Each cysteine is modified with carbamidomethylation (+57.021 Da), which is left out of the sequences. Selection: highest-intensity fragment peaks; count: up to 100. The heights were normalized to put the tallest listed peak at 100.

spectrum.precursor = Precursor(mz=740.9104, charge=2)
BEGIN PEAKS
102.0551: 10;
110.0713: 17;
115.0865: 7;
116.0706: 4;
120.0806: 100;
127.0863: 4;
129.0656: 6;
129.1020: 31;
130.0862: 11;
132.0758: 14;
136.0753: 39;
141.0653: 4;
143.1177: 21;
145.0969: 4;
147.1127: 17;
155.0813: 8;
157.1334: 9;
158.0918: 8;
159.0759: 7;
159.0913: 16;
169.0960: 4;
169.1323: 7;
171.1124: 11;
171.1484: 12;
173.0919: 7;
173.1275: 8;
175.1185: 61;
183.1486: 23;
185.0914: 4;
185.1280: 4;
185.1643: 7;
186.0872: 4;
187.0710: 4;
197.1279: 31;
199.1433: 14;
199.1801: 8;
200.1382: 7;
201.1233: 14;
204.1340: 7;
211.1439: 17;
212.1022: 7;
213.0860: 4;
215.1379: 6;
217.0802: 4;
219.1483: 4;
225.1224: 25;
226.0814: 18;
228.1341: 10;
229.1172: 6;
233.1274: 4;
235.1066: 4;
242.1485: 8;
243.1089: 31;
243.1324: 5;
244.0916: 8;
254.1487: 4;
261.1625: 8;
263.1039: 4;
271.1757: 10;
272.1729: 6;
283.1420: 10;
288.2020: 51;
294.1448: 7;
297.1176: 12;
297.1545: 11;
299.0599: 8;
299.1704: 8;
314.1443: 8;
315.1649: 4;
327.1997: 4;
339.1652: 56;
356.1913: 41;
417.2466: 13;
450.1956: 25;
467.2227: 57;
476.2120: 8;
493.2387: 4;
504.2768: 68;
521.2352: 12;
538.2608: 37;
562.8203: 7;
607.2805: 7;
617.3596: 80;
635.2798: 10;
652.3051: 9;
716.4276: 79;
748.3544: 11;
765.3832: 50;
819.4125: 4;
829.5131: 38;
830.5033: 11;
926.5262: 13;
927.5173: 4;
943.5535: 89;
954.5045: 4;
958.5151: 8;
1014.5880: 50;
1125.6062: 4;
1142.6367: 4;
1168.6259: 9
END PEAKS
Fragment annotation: 102.06 E immonium, 158.09 y1-NH3, 173.13 int IS-CO, 175.12 y1, 186.09 int AN, 197.13 a2, 200.14 int LN-CO, 201.12 int IS, 215.14 int EI-CO, 217.08 int SE, 225.12 b2, 228.13 int LN, 243.11 int NQ, 243.13 int EI, 271.18 y2-NH3, 288.20 y2, 299.17 int ANL, 314.14 int NQA, 327.20 int NLV, 339.17 b3, 356.19 int LNQ, 417.25 y3, 450.20 b4-NH3, 467.22 b4, 504.28 y4, 521.24 b5-NH3, 538.26 b5, 562.82 y10-H2O++, 617.36 y5, 635.28 b6-NH3, 652.31 b6, 716.43 y6, 748.35 b7-NH3, 765.38 b7, 829.51 y7, 926.53 y8-NH3, 943.55 y8, 1014.59 y9
Best candidate: [-17.0265]-QLNQANLVISEIR - 99%
Calculated monoisotopic mass: 1479.8045 Da; Precursor mass error: +1.2 ppm; Intensity explained: 62%; Bonds covered: 11 of 12

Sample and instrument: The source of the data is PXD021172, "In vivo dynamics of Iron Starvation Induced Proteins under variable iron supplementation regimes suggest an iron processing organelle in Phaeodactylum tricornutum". The sample was sourced from Phaeodactylum tricornutum. Sample conditions: material: cells. The digesting enzyme was trypsin. The instrument used was Q Exactive Plus.